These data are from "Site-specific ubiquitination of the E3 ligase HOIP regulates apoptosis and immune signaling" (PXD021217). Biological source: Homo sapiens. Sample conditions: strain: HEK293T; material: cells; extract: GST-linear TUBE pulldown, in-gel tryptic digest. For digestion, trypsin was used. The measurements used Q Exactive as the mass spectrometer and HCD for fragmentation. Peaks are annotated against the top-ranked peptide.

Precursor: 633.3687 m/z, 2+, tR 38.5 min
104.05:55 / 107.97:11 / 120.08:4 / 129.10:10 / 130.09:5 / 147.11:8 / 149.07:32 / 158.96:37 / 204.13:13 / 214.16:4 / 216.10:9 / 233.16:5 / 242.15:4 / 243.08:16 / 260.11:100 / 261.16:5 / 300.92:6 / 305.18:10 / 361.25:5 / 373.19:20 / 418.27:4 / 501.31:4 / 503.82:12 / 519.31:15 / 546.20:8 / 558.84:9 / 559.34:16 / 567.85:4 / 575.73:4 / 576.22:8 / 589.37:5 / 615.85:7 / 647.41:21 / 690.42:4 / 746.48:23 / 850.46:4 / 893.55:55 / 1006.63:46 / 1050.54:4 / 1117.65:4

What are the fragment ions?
[(147.11, "y1 +K"), (204.13, "y2 +G"), (305.18, "y3 +T"), (418.27, "y4 +L"), (519.31, "y5 +T"), (647.41, "y6 +K"), (746.48, "y7 +V"), (893.55, "y8 +F"), (1006.63, "y9 +I"), (503.82, "y9 2+"), (567.85, "y10 2+ +Q"), (260.11, "b2 +MQ"), (373.19, "b3 +I"), (129.10, "y1-H2O"), (130.09, "y1-NH3"), (501.31, "y5-H2O"), (558.84, "y10-H2O 2+"), (559.34, "y10-NH3 2+"), (243.08, "b2-NH3"), (214.16, "internal-QI-CO"), (233.16, "internal-IF-CO"), (242.15, "internal-QI"), (261.16, "internal-IF"), (104.05, "imm(M)"), (120.08, "imm(F)")]

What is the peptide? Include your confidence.
MQIFVKTLTGK
How sure: 99%